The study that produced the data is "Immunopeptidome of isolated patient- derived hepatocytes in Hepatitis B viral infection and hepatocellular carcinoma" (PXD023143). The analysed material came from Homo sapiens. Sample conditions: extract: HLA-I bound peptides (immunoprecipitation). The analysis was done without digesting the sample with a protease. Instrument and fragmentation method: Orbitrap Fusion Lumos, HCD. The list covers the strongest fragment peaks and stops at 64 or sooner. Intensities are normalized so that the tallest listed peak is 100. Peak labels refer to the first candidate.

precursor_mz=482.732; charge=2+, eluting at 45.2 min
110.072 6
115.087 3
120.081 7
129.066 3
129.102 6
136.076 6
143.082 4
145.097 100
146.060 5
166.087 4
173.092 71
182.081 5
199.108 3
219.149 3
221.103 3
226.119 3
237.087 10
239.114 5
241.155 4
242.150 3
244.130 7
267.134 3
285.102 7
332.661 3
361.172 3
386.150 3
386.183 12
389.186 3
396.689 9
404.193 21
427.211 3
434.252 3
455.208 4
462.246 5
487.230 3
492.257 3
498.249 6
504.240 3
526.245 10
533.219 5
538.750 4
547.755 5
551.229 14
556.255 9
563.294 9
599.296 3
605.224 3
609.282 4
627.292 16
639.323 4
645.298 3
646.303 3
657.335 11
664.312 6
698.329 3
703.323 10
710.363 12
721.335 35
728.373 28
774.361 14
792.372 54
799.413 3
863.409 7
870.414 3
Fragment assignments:
* 110.072 = Imm-H
* 115.087 = internal AA-CO
* 120.081 = Imm-F
* 129.066 = internal AG
* 143.082 = internal AA
* 145.097 = a2+
* 166.087 = y1+
* 173.092 = b2+
* 221.103 = internal HT-H2O
* 226.119 = b3-H2O+
* 239.114 = internal HT
* 242.150 = internal AGL
* 244.130 = b3+
* 267.134 = y2+
* 285.102 = internal M(+15.99)H
* 332.661 = y5++
* 361.172 = y6++
* 386.150 = internal M(+15.99)HT
* 386.183 = y3-H2O+
* 389.186 = internal AGLM(+15.99)
* 396.689 = y7++
* 404.193 = y3+
* 455.208 = internal GLM(+15.99)H
* 487.230 = y4-CH4SO+
* 533.219 = y4-H2O+
* 551.229 = y4+
* 646.303 = y5-H2O+
* 657.335 = y6-CH4SO+
* 664.312 = y5+
* 698.329 = b7+
* 703.323 = y6-H2O+
* 721.335 = y6+
* 728.373 = y7-CH4SO+
* 774.361 = y7-H2O+
* 792.372 = y7+
* 799.413 = y8-CH4SO+
* 863.409 = y8+
Candidates:
- TAAGLM(+15.99)HTF (prob. 0.99)
Elemental formula: C42H65N11O13S
Monoisotopic mass: 963.4484 Da
Cleavages seen: 8 of 8
Neutral mass: 963.449 Da